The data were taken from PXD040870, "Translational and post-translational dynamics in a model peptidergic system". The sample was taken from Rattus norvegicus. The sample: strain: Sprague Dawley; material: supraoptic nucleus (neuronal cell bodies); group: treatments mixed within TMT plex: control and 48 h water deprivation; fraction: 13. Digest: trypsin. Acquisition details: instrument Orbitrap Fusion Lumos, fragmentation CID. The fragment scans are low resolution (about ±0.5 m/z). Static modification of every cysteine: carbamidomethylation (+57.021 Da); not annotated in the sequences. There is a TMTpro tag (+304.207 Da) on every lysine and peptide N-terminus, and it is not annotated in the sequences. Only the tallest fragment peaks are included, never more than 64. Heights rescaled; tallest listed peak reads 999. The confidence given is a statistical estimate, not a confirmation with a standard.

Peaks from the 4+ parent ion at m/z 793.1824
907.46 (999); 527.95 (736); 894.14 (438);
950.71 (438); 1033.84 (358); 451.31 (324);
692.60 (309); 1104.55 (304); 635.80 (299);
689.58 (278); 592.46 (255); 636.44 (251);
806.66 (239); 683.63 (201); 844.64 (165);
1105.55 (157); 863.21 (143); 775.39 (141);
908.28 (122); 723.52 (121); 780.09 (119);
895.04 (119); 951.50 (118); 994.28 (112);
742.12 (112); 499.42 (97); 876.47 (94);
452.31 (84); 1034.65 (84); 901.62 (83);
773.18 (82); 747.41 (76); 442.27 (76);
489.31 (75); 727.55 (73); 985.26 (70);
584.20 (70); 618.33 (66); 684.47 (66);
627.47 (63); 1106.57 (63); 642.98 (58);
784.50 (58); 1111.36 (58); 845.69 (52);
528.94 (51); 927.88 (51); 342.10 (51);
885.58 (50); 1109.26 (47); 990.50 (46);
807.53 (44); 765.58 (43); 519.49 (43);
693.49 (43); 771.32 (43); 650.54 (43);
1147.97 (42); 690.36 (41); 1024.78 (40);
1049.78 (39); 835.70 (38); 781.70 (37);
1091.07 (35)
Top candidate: AIEEEGGNPDEIEVISEGNKK (high)
Mods: only the fixed ones
Calculated mass: 3168.6972 Da
Precursor error: +1.0 ppm
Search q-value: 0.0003
Taxon: Rattus norvegicus
Precursor neutral mass: 3168.700 Da
What each peak is: y1 451.31 | y1 isotope 452.31 | b2 489.31 | y3++ 499.42 | y4++ 527.95 | b3 618.33 | y6++ 635.80 | y13+++ 689.58 | y7++ 692.60 | b11++ 723.52 | y8++ 742.12 | b4 747.41 | b12++ 780.09 | y9++ 806.66 | b13++ 844.64 | y10++ 863.21 | b5 876.47 | b14++ 894.14 | b15++ 950.71 | b7 990.50 | b16++ 994.28 | y13++ 1033.84 | b8 1104.55 | b8 isotope 1105.55